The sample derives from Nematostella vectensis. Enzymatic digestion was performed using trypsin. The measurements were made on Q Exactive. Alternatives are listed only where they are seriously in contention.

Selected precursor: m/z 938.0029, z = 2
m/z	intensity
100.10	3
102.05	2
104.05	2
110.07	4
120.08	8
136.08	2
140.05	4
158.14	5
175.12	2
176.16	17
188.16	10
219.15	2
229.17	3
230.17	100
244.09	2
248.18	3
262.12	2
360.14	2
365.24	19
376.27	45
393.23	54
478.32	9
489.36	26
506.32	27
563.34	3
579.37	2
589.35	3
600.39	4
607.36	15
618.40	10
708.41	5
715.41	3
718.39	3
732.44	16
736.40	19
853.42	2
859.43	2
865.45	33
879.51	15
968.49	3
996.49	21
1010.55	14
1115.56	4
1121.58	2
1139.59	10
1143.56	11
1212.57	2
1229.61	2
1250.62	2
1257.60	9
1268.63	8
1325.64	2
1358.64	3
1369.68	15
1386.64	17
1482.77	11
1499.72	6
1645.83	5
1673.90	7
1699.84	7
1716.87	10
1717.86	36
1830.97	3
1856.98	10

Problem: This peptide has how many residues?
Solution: Its length is 11 residues.

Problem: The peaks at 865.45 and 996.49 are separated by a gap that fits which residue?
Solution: A gap of 131.04 fits methionine (M), residue mass 131.04.

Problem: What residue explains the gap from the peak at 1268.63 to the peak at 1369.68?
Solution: For a gap of 101.05, the match is threonine (T), with residue mass 101.05.

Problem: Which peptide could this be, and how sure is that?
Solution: [TMT6plex]-YLTEEMFNELK[TMT6plex] [confident, 99%]

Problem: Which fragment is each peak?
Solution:
m/z 376.27: y1+
m/z 489.36: y2+
m/z 618.40: y3+
m/z 732.44: y4+
m/z 879.51: y5+
m/z 1010.55: y6+
m/z 1139.59: y7+
m/z 1268.63: y8+
m/z 1369.68: y9+
m/z 1482.77: y10+
m/z 393.23: b1+
m/z 506.32: b2+
m/z 607.36: b3+
m/z 736.40: b4+
m/z 865.45: b5+
m/z 996.49: b6+
m/z 1143.56: b7+
m/z 1257.60: b8+
m/z 1386.64: b9+
m/z 1499.72: b10+
m/z 600.39: y3-H2O+
m/z 715.41: y4-NH3+
m/z 1121.58: y7-H2O+
m/z 1250.62: y8-H2O+
m/z 589.35: b3-H2O+
m/z 718.39: b4-H2O+
m/z 365.24: a1+
m/z 478.32: a2+
m/z 579.37: a3+
m/z 708.41: a4+
m/z 968.49: a6+
m/z 1115.56: a7+
m/z 1358.64: a9+
m/z 244.09: int. NE
m/z 262.12: int. FN
m/z 360.14: int. TEE
m/z 102.05: imm E
m/z 104.05: imm M
m/z 120.08: imm F
m/z 136.08: imm Y
m/z 230.17: intact tag